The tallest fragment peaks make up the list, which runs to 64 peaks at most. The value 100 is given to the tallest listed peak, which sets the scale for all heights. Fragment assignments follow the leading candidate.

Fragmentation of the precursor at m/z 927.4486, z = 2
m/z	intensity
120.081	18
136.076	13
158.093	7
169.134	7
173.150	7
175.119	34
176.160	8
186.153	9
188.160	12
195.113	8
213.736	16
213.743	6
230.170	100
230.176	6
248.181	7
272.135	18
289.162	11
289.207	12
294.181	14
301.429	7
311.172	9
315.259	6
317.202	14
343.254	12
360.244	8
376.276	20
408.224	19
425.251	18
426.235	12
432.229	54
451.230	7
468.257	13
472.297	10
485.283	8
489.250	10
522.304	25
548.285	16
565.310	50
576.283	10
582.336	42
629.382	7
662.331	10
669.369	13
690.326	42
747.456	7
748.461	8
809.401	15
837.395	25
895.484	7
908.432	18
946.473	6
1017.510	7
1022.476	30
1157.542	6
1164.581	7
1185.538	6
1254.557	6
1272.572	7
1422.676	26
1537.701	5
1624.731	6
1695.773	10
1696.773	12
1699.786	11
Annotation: 175.12 = y1 +R, 289.16 = y2 +N, 485.28 = y4 +PV, 582.34 = y5 +P, 669.37 = y6 +S, 946.47 = y8 +NY, 1017.51 = y9 +A, 1164.58 = y10 +F, 1422.68 = y13 +GSN, 1537.70 = y14 +D, 317.20 = b1 +[TMT6plex]-S, 432.23 = b2 +D, 489.25 = b3 +G, 576.28 = b4 +S, 690.33 = b5 +N, 837.40 = b6 +F, 908.43 = b7 +A, 1022.48 = b8 +N, 1185.54 = b9 +Y, 1272.57 = b10 +S, 158.09 = y1-NH3, 272.14 = y2-NH3, 468.26 = y4-NH3, 565.31 = y5-NH3, 1254.56 = b10-H2O, 289.21 = a1, 548.29 = a4, 662.33 = a5, 809.40 = a6, 1157.54 = a9, 195.11 = int(PP), 294.18 = int(PPV), 311.17 = int(PVN), 408.22 = int(PPVN), 120.08 = Imm-F, 136.08 = Imm-Y, 230.17 = whole tag
Leading candidate: [TMT6plex]-SDGSNFANYSPPVNR [90%]
PTMs: a TMT 6/10/11-plex tag on the N-terminus; Monoisotopic mass: 1852.8907 Da; Intensity explained: 72%; Bond coverage: 13 of 14; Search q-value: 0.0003; Species: Mus musculus; Residues whose order the peaks leave open: P12-V13

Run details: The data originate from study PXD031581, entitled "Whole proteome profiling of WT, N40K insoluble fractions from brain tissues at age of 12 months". Organism of origin: Mus musculus. Conditions of this sample: run type: fraction series; material: hippocampus; time: 12 months of age; extract: RIPA-insoluble fraction (8 M urea, 2% SDS); tmt mix: wild type and N40K transgenic; fraction: 34. Proteins were cut into peptides with trypsin. For these measurements the instrument was Q Exactive HF and fragmentation was done by HCD.